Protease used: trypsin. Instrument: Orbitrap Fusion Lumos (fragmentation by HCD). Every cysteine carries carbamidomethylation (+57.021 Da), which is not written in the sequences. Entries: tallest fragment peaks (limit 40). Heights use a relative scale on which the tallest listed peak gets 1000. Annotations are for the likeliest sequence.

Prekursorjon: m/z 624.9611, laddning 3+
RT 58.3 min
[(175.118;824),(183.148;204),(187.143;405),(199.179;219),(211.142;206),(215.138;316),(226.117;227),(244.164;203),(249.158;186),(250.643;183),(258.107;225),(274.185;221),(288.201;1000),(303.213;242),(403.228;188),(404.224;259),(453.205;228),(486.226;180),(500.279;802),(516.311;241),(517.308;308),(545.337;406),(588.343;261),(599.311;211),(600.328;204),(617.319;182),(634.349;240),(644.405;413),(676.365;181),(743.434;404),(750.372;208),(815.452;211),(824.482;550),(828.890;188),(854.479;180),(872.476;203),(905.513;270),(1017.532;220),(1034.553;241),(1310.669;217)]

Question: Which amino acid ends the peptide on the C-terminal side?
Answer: R, arginine.

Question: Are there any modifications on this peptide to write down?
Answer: Yep: oxidation on M1.

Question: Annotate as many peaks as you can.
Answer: y1+ (175.118) | y2+ (303.213) | y4+ (545.337) | y5+ (644.405) | y7+ (905.513) | y8+ (1034.553) | y10+ (1310.669) | y8-NH3+ (1017.532)

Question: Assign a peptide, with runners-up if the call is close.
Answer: M[Oxidation]ADTQEFENFVLEKR [0.99]

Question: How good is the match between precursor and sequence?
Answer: Computed m/z 624.9647, giving -5.8 ppm error.

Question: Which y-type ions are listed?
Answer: y1, y2, y4, y5, y7, y8 and y10.

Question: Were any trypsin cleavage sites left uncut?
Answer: 1 skipped, after K14.

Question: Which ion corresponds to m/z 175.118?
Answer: mz=175.118; ion=y1+; description=the last residue (R), charge 1+